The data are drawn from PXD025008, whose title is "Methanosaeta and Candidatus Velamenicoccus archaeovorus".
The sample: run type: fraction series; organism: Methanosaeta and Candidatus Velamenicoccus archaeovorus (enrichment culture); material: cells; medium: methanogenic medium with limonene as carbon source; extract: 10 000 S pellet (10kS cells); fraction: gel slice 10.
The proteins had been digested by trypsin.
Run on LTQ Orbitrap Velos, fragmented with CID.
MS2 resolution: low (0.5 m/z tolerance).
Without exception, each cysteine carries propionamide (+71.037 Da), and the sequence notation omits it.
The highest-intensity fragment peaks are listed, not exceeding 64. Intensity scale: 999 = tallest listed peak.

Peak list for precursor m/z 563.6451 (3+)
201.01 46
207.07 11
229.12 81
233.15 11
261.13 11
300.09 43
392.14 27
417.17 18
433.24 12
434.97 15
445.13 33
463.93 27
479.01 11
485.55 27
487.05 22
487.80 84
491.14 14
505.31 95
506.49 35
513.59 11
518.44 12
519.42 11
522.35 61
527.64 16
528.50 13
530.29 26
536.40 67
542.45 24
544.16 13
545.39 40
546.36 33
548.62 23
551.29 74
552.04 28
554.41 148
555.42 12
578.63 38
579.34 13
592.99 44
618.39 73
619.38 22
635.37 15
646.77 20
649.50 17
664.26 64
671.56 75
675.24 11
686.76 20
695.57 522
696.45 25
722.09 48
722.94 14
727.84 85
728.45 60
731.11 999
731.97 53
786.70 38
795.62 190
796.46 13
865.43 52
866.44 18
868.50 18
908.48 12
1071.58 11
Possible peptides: {"VEAPFGDKNLILSTGK": "99%"}
Theoretical neutral mass: 1687.9145 Da; Error: -0.6 ppm; Explained intensity: 59%; Bond coverage: 6 of 15; Stretches of unproven order: P4-L10, S13-K16
Annotated peaks:
- y4, 392.14
- y5, 505.31
- y6, 618.39
- y13^2, 695.57
- y14^2, 731.11
- y15^2, 795.62
- b2, 229.12
- b3, 300.09
- b10, 1071.58
- b11^2, 592.99
- y9^2 or y14^3, 487.80
- y5 iso1, 506.49
- y6 iso1, 619.38